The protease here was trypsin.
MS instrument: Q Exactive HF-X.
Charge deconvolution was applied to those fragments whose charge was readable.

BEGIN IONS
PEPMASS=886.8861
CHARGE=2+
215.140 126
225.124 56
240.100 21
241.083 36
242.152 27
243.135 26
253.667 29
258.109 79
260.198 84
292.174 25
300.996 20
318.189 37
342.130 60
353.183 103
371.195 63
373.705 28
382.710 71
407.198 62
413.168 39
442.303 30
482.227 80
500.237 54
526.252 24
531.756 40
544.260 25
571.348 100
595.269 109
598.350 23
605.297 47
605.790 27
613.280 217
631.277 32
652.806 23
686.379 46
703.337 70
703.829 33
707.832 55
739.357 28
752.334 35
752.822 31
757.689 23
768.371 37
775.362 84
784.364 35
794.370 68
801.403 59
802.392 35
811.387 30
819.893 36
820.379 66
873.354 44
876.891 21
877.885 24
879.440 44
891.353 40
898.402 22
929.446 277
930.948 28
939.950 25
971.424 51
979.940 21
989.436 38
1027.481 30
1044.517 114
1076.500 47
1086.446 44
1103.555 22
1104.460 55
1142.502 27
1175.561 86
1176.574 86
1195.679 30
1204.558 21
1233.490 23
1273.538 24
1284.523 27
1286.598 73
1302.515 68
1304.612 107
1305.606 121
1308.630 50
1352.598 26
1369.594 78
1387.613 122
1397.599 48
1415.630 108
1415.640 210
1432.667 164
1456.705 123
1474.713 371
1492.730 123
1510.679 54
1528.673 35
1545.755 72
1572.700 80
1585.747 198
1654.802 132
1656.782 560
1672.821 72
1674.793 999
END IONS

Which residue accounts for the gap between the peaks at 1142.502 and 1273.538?
They sit 131.036 apart, and that matches methionine (M) (residue mass 131.040).

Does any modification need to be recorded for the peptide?
Yes. Modification entry: phosphorylation on S11.

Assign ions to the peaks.
- 260.198: y2+ +IK
- 784.364: y6+
- 1027.481: y8+ +KD
- 1142.502: y9+ +D
- 1273.538: y10+ +M
- 243.135: b2+ +EL
- 371.195: b3+ +Q
- 500.237: b4+ +E
- 631.277: b5+ +M
- 989.436: b8+ +DKD
- 1104.460: b9+ +D
- 1233.490: b10+ +E
- 442.303: y4-H3PO4+
- 571.348: y5-H3PO4+
- 686.379: y6-H3PO4+
- 801.403: y7-H3PO4+
- 1044.517: y9-H3PO4+
- 1175.561: y10-H3PO4+
- 1304.612: y11-H3PO4+
- 652.806: y11-H3PO4++
- 1432.667: y12-H3PO4+
- 1545.755: y13-H3PO4+
- 225.124: b2-H2O+
- 353.183: b3-H2O+
- 482.227: b4-H2O+
- 971.424: b8-H2O+
- 1086.446: b9-H2O+
- 1302.515: b11-H3PO4+
- 1528.673: b13-H3PO4+
- 215.140: a2+
- 877.885: prec-H2O++
- 1176.574: y10-H3PO4+ isotope
- 1305.606: y11-H3PO4+ isotope

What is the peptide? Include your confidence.
ELQEMDKDDES[Phospho]LIK (99%)

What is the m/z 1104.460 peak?
That peak, m/z 1104.460, is b9+: the first 9 residues (ELQEMDKDD), charge 1+.

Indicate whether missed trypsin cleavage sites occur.
1 left uncut: after K7.

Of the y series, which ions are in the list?
y2, y6, y8, y9 and y10.

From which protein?
Rho GDP-dissociation inhibitor 2 (ARHGDIB, P52566), residues 34 to 47.